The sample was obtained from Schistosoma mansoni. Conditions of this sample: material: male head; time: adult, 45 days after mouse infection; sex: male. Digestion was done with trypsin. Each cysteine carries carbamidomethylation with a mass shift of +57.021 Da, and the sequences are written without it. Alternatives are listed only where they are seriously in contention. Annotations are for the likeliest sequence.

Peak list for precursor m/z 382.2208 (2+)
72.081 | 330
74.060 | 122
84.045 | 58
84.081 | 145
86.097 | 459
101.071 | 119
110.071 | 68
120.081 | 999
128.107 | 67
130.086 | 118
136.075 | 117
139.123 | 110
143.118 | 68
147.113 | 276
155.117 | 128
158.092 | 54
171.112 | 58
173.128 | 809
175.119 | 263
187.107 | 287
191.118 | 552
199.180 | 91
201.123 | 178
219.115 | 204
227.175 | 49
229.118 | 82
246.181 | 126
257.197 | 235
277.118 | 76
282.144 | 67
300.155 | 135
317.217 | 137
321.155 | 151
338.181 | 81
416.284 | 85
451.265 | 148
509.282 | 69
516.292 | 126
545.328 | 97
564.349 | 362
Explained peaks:
mz,ion
147.113,y1
246.181,y2
317.217,y3
416.284,y4
545.328,y5
219.115,b2
130.086,y1-17
191.118,a2
282.144,internal EVA-18
300.155,internal EVA
72.081,V immonium
84.045,E-18 immonium
84.081,K-17 immonium
120.081,F immonium
First choice: AFEVAVK - 99%
Monoisotopic mass: 762.4276 Da; Precursor mass error: -0.7 ppm; Intensity explained: 43%; Backbone bonds with an ion: 5 of 6; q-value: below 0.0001; Order not fixed by the main ion series: A1-F2